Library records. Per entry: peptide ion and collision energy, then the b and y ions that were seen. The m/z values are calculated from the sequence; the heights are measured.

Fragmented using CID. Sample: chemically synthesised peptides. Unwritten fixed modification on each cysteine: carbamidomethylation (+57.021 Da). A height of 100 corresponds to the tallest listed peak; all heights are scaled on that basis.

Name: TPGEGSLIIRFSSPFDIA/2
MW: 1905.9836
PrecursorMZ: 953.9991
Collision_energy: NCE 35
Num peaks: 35
385.172 3 b4
465.234 1 y4
512.793 1 b10++
529.225 2 b6
562.287 22 y5
633.348 2 y11++
642.309 4 b7
649.319 15 y6
673.359 3 b13++
689.890 1 y12++
721.886 4 b14++
733.406 2 y13++
736.351 3 y7
755.393 8 b8
761.917 1 y14++
795.420 11 b15++
826.438 6 y15++
852.933 100 b16++
854.949 10 y16++
868.477 13 b9
883.420 10 y8
903.475 11 y17++
909.475 79 b17++
1024.579 13 b10
1039.521 19 y9
1152.605 17 y10
1171.647 10 b11
1258.679 25 b12
1265.689 10 y11
1345.711 45 b13
1378.773 4 y12
1465.805 2 y13
1522.826 5 y14
1589.832 1 b15
1704.859 1 b16

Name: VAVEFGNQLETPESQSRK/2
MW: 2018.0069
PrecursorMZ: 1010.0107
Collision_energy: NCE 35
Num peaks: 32
390.246 4 y3
399.224 2 b4
518.305 5 y4
546.292 3 b5
587.807 1 y10++
603.314 1 b6
605.337 21 y5
708.857 2 y12++
717.357 5 b7
734.379 5 y6
737.368 8 y13++
810.902 25 y14++
831.432 100 y7
845.415 8 b8
875.424 11 y15++
924.958 32 y16++
932.480 75 y8
936.958 2 b17++
958.499 12 b9
960.477 10 y17++
1061.522 41 y9
1087.542 13 b10
1174.606 29 y10
1188.589 14 b11
1285.642 6 b12
1302.665 10 y11
1414.685 5 b13
1416.708 8 y12
1473.729 22 y13
1620.798 10 y14
1629.776 1 b15
1749.840 3 y15

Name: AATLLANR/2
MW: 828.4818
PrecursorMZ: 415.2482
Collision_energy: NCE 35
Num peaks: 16
143.081 9 b2
175.119 28 y1
244.129 17 b3
289.162 36 y2
293.687 2 y5++
344.211 58 y6++
357.213 44 b4
360.199 100 y3
379.730 21 y7++
470.297 72 b5
473.283 95 y4
541.334 27 b6
586.367 27 y5
655.377 11 b7
687.415 33 y6
758.452 1 y7

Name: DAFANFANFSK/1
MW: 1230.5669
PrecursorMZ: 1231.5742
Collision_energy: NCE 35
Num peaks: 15
381.213 2 y3
405.177 2 b4
495.256 27 y4
519.220 3 b5
566.293 30 y5
666.288 16 b6
713.362 28 y6
737.325 10 b7
827.405 34 y7
851.368 9 b8
898.442 29 y8
998.437 56 b9
1045.510 26 y9
1085.469 12 b10
1116.547 100 y10

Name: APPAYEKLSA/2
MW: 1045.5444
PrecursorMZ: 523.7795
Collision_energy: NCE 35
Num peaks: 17
169.097 10 b2
177.087 3 y2
266.150 2 b3
337.187 6 b4
418.266 4 y4
435.740 5 b8++
439.735 54 y8++
479.256 18 b9++
488.261 40 y9++
500.250 8 b5
547.309 6 y5
629.293 4 b6
710.372 12 y6
757.388 2 b7
781.409 5 y7
870.472 8 b8
878.462 100 y8

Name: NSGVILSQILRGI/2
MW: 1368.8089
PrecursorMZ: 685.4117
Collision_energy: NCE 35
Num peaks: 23
259.104 5 b3
345.224 16 y3
358.172 13 b4
458.309 6 y4
471.256 7 b5
506.829 2 y9++
556.364 4 y10++
571.393 7 y5
584.340 9 b6
591.354 100 b11++
619.864 39 b12++
628.390 6 y12++
671.372 3 b7
699.451 3 y6
786.483 13 y7
799.431 4 b8
899.567 16 y8
912.515 7 b9
1012.651 24 y9
1025.599 15 b10
1168.741 2 y11
1181.700 2 b11
1238.722 3 b12